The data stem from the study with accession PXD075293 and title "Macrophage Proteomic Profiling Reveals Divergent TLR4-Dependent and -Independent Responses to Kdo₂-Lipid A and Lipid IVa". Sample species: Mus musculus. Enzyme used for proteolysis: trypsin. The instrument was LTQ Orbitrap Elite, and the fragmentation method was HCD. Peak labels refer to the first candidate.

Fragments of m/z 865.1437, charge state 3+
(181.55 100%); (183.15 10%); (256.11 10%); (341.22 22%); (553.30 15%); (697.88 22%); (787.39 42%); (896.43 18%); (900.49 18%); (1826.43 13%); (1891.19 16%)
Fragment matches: 341.22 [y3]; 553.30 [y5]; 787.39 [y7]; 900.49 [y8]
Potential peptides: {"LLTEDGAQLSAPVVLSVLYAPDPPK": "60%"}
Precursor neutral mass: 2592.409 Da